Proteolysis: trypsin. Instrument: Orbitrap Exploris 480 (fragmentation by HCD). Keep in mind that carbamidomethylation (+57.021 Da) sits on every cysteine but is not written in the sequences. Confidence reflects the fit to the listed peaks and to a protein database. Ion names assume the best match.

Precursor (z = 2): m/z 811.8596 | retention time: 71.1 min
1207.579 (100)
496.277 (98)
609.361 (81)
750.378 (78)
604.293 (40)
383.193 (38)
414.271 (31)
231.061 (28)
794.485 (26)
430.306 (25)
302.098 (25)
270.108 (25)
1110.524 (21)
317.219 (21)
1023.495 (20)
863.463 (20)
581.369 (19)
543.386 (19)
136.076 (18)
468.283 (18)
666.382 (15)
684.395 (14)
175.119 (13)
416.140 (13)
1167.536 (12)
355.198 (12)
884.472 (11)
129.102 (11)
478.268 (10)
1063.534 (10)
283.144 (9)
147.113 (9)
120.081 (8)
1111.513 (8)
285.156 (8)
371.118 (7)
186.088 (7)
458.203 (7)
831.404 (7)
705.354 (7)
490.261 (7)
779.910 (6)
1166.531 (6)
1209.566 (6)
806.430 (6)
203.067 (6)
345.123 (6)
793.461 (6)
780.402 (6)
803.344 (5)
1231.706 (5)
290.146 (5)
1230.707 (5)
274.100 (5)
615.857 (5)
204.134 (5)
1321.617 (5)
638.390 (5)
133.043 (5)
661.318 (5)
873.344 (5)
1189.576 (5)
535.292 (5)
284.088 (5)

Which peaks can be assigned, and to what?
y1 +R 175.119, y2 +D 290.146, y4 +SI 490.261, y6 +PY 750.378, y7 +L 863.463, y8 +C 1023.495, y9 +S 1110.524, y10 +P 1207.579, y10++ 604.293, y11 +N 1321.617, y11++ 661.318, b2 +DD 231.061, b3 +A 302.098, b4 +N 416.140, b8 873.344, y10-H2O 1189.576, b3-H2O 284.088, a2 203.067, a3 274.100, precursor-NH3++ 803.344, internal-PSC 345.123, internal-PSCL 458.203, imm(C(cam)) 133.043, imm(Y) 136.076

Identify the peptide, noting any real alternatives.
#1 DDANPSCLPYSIDR [secure, 99%]

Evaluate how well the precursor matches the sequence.
The expected m/z is 811.8594, making the error +0.3 ppm.

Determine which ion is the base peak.
The ion y10 accounts for m/z 1207.579: the last 10 residues (PSCLPYSIDR), charge 1+.

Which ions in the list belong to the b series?
b2, b3, b4 and b8.